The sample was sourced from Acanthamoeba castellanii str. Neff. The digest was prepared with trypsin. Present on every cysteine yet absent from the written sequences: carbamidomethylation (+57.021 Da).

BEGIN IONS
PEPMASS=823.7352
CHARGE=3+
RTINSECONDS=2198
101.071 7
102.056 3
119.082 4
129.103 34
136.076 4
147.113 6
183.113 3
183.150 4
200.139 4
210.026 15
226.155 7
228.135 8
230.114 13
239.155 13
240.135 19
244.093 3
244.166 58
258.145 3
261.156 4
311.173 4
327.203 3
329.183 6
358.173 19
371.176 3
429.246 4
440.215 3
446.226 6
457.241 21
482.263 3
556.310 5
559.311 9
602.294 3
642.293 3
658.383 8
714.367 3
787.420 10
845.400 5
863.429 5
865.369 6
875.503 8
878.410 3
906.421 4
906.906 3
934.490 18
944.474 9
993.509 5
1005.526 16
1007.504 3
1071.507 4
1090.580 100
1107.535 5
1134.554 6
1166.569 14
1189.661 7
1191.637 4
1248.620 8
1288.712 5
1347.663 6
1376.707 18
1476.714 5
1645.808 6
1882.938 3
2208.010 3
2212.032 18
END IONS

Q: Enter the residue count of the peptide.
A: 21 residues.

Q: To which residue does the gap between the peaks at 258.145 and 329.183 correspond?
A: Between the peaks lies a gap of 71.038, matching alanine (A), for which the residue mass is 71.037.

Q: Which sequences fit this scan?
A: EKAEEMFKEVNEAFEVLSDPK (0.99)

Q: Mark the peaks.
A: 147.113 y1, 244.166 y2, 446.226 y4, 559.311 y5, 658.383 y6, 787.420 y7, 934.490 y8, 1005.526 y9, 1134.554 y10, 1248.620 y11, 1347.663 y12, 1476.714 y13, 1882.938 y16, 2212.032 y19, 258.145 b2, 329.183 b3, 865.369 b7, 906.421 b15++, 129.103 y1-H2O, 226.155 y2-H2O, 240.135 b2-H2O, 311.173 b3-H2O, 440.215 b4-H2O, 602.294 b10-H2O++, 2208.010 b19-H2O, 102.056 a1
Apparently also in the isolation window: VGDPICMGPFSLLNK, charge 2, m/z 824.41; its peaks: 261.156 y2, 482.263 b5, 642.293 b6, 875.503 y8, 1166.569 y10, 1376.707 y12